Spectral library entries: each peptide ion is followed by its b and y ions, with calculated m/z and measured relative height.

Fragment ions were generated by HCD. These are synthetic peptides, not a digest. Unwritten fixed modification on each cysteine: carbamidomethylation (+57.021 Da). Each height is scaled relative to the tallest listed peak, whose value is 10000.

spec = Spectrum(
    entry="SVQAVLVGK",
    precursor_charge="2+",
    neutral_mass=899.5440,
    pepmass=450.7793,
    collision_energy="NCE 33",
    peaks={147.113: (1626, "y1"), 187.108: (6865, "b2"), 204.134: (10000, "y2"), 208.647: (109, "y4 2+"), 258.181: (289, "y5 2+"), 303.203: (9551, "y3"), 315.166: (2155, "b3"), 357.729: (281, "y7 2+"), 386.203: (1232, "b4"), 407.263: (109, "y8 2+"), 416.287: (7759, "y4"), 485.272: (318, "b5"), 515.355: (3779, "y5"), 586.392: (6836, "y6"), 598.356: (92, "b6"), 697.424: (5376, "b7"), 714.451: (6978, "y7"), 813.519: (76, "y8")}
)

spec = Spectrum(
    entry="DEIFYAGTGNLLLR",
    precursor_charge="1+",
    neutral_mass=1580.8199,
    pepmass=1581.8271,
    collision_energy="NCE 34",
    peaks={175.119: (10000, "y1"), 245.077: (2185, "b2"), 288.203: (1114, "y2"), 358.161: (4033, "b3"), 401.287: (1362, "y3"), 505.229: (2725, "b4"), 514.371: (1417, "y4"), 628.414: (732, "y5"), 668.293: (1536, "b5"), 685.436: (1415, "y6"), 739.330: (1367, "b6"), 786.483: (964, "y7"), 796.351: (694, "b7"), 843.505: (1665, "y8"), 914.542: (1149, "y9"), 1068.463: (457, "b10"), 1077.605: (936, "y10"), 1181.547: (1650, "b11"), 1224.674: (656, "y11"), 1337.758: (3123, "y12"), 1466.800: (5513, "y13")}
)

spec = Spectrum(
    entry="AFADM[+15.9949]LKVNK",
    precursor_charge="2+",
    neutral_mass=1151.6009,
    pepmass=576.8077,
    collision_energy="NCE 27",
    peaks={147.113: (2725, "y1"), 219.113: (7280, "b2"), 261.156: (3665, "y2"), 290.150: (1841, "b3"), 360.224: (2122, "y3"), 374.723: (489, "y6 2+"), 405.177: (959, "b4"), 432.236: (1683, "y7 2+"), 467.755: (10000, "y8 2+"), 488.319: (1572, "y4"), 503.755: (150, "b9 2+"), 541.289: (5664, "y9 2+"), 552.212: (638, "b5"), 601.403: (1384, "y5"), 665.296: (909, "b6"), 748.439: (1775, "y6"), 793.391: (771, "b7"), 863.466: (3760, "y7"), 892.460: (2112, "b8"), 934.503: (8496, "y8"), 1006.503: (1451, "b9")}
)

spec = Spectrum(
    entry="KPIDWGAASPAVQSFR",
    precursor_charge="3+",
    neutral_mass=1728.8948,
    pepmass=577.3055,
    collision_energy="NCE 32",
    peaks={175.119: (1019, "y1"), 226.155: (277, "b2"), 318.677: (244, "y5 2+"), 322.187: (410, "y2"), 339.239: (597, "b3"), 349.187: (184, "b6 2+"), 384.706: (421, "b7 2+"), 402.722: (7651, "y7 2+"), 409.219: (2666, "y3"), 420.224: (258, "b8 2+"), 446.238: (838, "y8 2+"), 454.266: (548, "b4"), 463.740: (417, "b9 2+"), 512.267: (607, "b10 2+"), 537.278: (5859, "y4"), 547.785: (236, "b11 2+"), 636.346: (5938, "y5"), 697.367: (1680, "b6"), 707.383: (5249, "y6"), 752.881: (81, "y14 2+"), 768.404: (3765, "b7"), 778.399: (53, "b15 2+"), 801.407: (54, "y15 2+"), 804.436: (10000, "y7"), 839.441: (3574, "b8"), 891.468: (1566, "y8"), 926.473: (2908, "b9"), 962.505: (473, "y9"), 1094.563: (940, "b11"), 1193.631: (73, "b12")}
)

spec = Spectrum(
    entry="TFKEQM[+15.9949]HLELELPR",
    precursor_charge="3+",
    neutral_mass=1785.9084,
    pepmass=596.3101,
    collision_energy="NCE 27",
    peaks={175.119: (1461, "y1"), 249.123: (1661, "b2"), 272.172: (716, "y2"), 385.256: (1309, "y3"), 459.711: (1952, "b7 2+"), 503.788: (1278, "y8 2+"), 506.261: (415, "b4"), 516.253: (1951, "b8 2+"), 577.305: (674, "y9 2+"), 580.774: (2269, "b9 2+"), 627.382: (3193, "y5"), 637.316: (524, "b10 2+"), 705.856: (2861, "y11 2+"), 756.425: (5693, "y6"), 769.903: (10000, "y12 2+"), 843.438: (1229, "y13 2+"), 869.509: (1803, "y7")}
)

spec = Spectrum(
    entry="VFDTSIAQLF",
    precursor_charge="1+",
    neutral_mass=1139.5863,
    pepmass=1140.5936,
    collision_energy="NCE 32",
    peaks={166.086: (4709, "y1"), 247.144: (5332, "b2"), 279.170: (4438, "y2"), 362.171: (10000, "b3"), 463.219: (7007, "b4"), 550.251: (5840, "b5"), 663.335: (6060, "b6"), 734.372: (6084, "b7"), 862.430: (2703, "b8"), 975.515: (2427, "b9")}
)

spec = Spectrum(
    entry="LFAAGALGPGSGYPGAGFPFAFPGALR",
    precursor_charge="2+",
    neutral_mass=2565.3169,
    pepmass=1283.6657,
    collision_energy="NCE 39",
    peaks={175.119: (3140, "y1"), 261.160: (3845, "b2"), 288.203: (731, "y2"), 332.197: (2067, "b3"), 359.240: (235, "y3"), 460.255: (1620, "b5"), 513.314: (9600, "y5"), 531.293: (1360, "b6"), 644.377: (338, "b7"), 660.383: (2786, "y6"), 731.420: (1610, "y7"), 878.488: (753, "y8"), 975.541: (6670, "y9"), 1122.609: (812, "y10"), 1179.631: (2181, "y11"), 1250.668: (815, "y12"), 1307.690: (1019, "y13"), 1387.700: (434, "b16"), 1404.742: (10000, "y14"), 1567.806: (698, "y15"), 1624.827: (1361, "y16"), 1711.859: (527, "y17"), 1768.881: (353, "y18"), 1865.933: (1344, "y19"), 1922.955: (1183, "y20")}
)

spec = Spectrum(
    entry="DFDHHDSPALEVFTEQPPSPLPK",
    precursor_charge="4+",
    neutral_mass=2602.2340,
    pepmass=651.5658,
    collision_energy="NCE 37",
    peaks={147.113: (771, "y1"), 244.166: (4629, "y2"), 319.697: (626, "y6 2+"), 357.250: (748, "y3"), 368.224: (3062, "y7 2+"), 384.141: (240, "b6 2+"), 427.657: (728, "b7 2+"), 454.302: (2074, "y4"), 476.183: (1178, "b8 2+"), 511.702: (5728, "b9 2+"), 515.188: (541, "b4"), 541.334: (626, "y5"), 568.244: (2947, "b10 2+"), 632.765: (9209, "b11 2+"), 638.387: (3059, "y6"), 652.247: (307, "b5"), 682.299: (1741, "b12 2+"), 735.440: (10000, "y7"), 767.274: (1006, "b6"), 854.306: (1761, "b7"), 863.499: (301, "y8"), 1022.396: (2358, "b9"), 1093.589: (247, "y10"), 1135.480: (1118, "b10"), 1264.523: (2316, "b11"), 1363.591: (550, "b12")}
)

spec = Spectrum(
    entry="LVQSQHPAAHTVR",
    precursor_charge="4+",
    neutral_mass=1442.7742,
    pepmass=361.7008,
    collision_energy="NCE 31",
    peaks={175.119: (2023, "y1"), 213.160: (1410, "b2"), 251.145: (344, "y7 3+"), 256.651: (2042, "y4 2+"), 274.187: (855, "y2"), 292.169: (829, "y5 2+"), 296.831: (853, "y8 3+"), 327.688: (1486, "y6 2+"), 368.528: (621, "y10 3+"), 375.235: (4834, "y3"), 376.214: (9688, "y7 2+"), 444.237: (197, "y12 3+"), 444.744: (2517, "y8 2+"), 508.773: (192, "y9 2+"), 512.294: (2732, "y4"), 552.289: (2642, "y10 2+"), 583.331: (3853, "y5"), 616.318: (800, "y11 2+"), 654.368: (3191, "y6"), 751.421: (10000, "y7"), 888.480: (813, "y8")}
)

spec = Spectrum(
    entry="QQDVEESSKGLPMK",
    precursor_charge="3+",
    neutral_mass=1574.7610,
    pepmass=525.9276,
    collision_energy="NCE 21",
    peaks={147.113: (501, "y1"), 257.124: (482, "b2"), 375.206: (385, "y3"), 424.239: (790, "y8 2+"), 488.760: (2303, "y9 2+"), 545.312: (140, "y5"), 553.282: (10000, "y10 2+"), 602.816: (1932, "y11 2+"), 660.329: (8179, "y12 2+"), 724.359: (403, "y13 2+")}
)

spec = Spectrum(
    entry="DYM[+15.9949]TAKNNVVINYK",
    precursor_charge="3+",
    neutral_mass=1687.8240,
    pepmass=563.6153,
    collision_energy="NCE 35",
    peaks={147.113: (3120, "y1"), 279.098: (2036, "b2"), 310.176: (4985, "y2"), 318.689: (282, "y5 2+"), 424.219: (5591, "y3"), 426.133: (1182, "b3"), 477.703: (497, "b8 2+"), 537.303: (6484, "y4"), 546.314: (1094, "y9 2+"), 581.833: (420, "y10 2+"), 598.218: (472, "b5"), 632.356: (1500, "y11 2+"), 636.372: (10000, "y5"), 705.874: (1489, "y12 2+"), 735.440: (1337, "y6"), 840.356: (629, "b7"), 849.483: (671, "y7"), 954.399: (2059, "b8"), 963.526: (1565, "y8"), 1091.621: (434, "y9")}
)